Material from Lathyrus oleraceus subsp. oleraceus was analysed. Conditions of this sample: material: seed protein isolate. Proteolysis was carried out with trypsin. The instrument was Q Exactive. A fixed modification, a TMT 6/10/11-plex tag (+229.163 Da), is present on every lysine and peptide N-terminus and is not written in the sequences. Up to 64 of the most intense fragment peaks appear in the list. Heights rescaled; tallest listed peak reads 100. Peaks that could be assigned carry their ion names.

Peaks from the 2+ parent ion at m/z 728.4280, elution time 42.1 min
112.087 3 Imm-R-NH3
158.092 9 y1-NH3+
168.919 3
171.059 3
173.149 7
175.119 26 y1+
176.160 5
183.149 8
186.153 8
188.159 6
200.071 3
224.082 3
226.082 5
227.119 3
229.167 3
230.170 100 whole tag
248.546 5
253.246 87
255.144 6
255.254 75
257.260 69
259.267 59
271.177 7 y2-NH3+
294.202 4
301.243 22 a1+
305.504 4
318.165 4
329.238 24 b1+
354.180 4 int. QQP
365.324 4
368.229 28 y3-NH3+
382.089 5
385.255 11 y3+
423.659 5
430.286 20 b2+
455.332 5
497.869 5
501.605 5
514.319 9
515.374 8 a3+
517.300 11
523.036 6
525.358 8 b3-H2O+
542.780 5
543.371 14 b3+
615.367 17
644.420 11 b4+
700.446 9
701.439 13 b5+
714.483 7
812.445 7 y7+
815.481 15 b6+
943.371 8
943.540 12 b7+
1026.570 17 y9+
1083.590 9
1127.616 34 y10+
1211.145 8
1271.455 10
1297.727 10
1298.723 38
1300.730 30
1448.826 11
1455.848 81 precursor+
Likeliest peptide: VTLTGNQQPLR
Match confidence: 0.99
Mods: only the fixed ones | Elemental formula: C60[13C]4H111N18[15N]O19 | Calculated monoisotopic mass: 1454.8408 Da | Error: +0.4 ppm | Share of listed intensity explained: 45% | Protein: Nucleoid-associated protein (KIW84_010588, A0A9D4YK97) | Position in protein: 122-132 | Species: Pisum sativum | Observed mass: 1454.841 Da | Order taken from the database: P9-L10